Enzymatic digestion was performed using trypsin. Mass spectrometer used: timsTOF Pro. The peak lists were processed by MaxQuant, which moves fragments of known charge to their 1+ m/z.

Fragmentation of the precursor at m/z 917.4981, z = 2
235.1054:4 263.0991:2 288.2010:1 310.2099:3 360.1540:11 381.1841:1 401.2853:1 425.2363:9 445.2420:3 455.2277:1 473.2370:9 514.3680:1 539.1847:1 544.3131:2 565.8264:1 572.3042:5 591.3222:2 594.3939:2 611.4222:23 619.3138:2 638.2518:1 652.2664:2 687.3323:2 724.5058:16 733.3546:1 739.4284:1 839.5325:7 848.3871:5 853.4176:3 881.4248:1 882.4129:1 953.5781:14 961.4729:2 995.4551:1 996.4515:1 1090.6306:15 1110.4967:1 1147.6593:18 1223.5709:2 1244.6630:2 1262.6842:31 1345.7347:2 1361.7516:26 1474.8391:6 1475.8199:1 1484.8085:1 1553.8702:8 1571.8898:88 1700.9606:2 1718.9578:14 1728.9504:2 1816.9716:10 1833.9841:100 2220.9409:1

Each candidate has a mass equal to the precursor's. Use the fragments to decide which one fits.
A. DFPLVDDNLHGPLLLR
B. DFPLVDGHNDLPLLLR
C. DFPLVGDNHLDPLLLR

Final answer: B, DFPLVDGHNDLPLLLR. The b and y ion matches total 16 for A, 23 for B and 17 for C.

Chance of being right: 0.99
Labelled peaks:
- 1833.98: p
- 1571.89: y14
- 1262.68: y11
- 1361.75: y12
- 611.42: y5
- 1147.66: y10
- 724.51: y6
- 1090.63: y9
- 953.58: y8
- 1718.96: y15
- 360.15: b3
- 473.24: b4
- 425.24: int PLVD
- 1553.87: y14-18
- 839.53: y7
- 1474.84: y13
- 572.30: b5
- 235.11: a2
- 445.24: a4
- 310.21: int PLV
- 853.42: a8
- 619.31: int PLVDGH
- 594.39: y5-17
- 263.10: b2
- 1244.66: y11-18
- 1223.57: b11
- 544.31: a5
- 687.33: b6
- 1700.96: y15-18
- 1110.50: b10
- 514.37: y4
- 401.29: y3
- 996.45: b9 M+1
- 288.20: y2
- 565.83: y10-17^2+
- 455.23: b4-18
- 995.46: b9
- 881.42: b8